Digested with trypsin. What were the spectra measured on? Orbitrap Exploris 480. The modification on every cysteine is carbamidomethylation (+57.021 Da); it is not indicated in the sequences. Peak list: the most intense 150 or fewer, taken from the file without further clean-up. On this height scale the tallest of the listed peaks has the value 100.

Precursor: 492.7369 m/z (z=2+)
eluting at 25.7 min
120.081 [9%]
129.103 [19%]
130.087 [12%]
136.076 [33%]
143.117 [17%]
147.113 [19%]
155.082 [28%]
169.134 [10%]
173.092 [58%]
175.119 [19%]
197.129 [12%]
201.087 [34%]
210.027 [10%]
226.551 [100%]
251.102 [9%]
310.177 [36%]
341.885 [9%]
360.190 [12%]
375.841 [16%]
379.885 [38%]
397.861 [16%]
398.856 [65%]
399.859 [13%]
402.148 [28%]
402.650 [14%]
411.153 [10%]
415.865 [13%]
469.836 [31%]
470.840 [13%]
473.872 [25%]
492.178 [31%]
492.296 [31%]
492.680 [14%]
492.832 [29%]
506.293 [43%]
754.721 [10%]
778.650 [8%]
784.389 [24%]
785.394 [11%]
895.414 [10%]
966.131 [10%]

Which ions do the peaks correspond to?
[(147.11, "y1+ +K"), (310.18, "y2+ +Y"), (506.29, "y4+ +PV"), (784.39, "y6+ +DY"), (201.09, "b2+ +AE"), (129.10, "y1-H2O+"), (130.09, "y1-NH3+"), (895.41, "y7-H2O+"), (173.09, "a2+"), (360.19, "int. YPV"), (136.08, "imm Y"), (785.39, "y6+ isotope")]

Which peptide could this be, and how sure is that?
AEDYPVYK [confident, 98%]

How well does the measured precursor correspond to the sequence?
Expected m/z 492.7373; deviation -0.8 ppm.

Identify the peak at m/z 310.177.
The ion at m/z 310.177 is y2+, corresponding to the last 2 residues (YK), charge 1+.